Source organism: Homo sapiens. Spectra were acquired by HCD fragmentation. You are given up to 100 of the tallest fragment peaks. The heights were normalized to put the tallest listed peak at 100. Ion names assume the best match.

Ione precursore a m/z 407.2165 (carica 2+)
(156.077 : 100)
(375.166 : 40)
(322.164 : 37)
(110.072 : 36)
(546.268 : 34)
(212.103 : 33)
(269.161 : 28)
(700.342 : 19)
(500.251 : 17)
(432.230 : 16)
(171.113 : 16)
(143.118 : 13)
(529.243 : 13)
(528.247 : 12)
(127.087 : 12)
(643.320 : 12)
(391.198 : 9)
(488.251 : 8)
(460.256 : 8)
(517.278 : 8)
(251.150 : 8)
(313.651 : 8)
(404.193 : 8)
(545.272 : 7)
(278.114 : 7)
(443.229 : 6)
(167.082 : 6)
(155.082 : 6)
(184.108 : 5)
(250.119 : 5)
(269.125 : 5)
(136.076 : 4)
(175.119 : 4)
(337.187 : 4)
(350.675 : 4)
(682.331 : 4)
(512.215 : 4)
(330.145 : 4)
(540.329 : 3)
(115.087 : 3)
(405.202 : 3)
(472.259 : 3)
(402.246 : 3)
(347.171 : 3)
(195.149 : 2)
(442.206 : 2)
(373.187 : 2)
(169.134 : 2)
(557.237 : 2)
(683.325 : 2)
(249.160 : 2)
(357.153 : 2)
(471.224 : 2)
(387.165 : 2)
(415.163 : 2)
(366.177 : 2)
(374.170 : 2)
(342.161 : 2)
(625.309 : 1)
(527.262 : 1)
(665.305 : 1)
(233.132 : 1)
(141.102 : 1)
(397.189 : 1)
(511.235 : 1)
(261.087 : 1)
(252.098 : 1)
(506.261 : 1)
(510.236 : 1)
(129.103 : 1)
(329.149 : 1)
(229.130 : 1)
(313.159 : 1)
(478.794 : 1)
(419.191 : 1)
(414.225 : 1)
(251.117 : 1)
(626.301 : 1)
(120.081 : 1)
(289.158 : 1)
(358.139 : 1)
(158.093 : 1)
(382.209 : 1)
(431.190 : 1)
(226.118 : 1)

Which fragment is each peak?
y(1) +H (156.077), y(2) +L (269.161), y(4) +NY (546.268), y(5) +P (643.320), y(5)^2 (322.164), y(6) +G (700.342), y(6)^2 (350.675), b(2) +LG (171.113), b(4) +PN (382.209), b(5) +Y (545.272), y(2)-18 (251.150), y(4)-17 (529.243), y(5)-17^2 (313.651), y(6)-17^2 (342.161), b(5)-18 (527.262), b(5)-17 (528.247), a(2) (143.118), a(5) (517.278), int. GP-28 (127.087), int. GP (155.082), int. PN-28 (184.108), int. PN (212.103), int. NY-28 (250.119), int. GPN (269.125), int. NY (278.114), int. PNY (375.166), int. NYL (391.198), int. PNYL (488.251), imm H (110.072), imm Y (136.076)

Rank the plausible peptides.
* LGPNYLH, 99%

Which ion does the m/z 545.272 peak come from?
The ion b(5) gives the peak at m/z 545.272; it corresponds to the first 5 residues (LGPNY), charge 1+.

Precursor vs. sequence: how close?
The calculated m/z equals 407.2163; accordingly, the error equals +0.4 ppm.

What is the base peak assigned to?
The peak at m/z 156.077 comes from y(1), that is, the last residue (H), charge 1+.

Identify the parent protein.
Catalase (CAT, P04040), residues 366 to 372.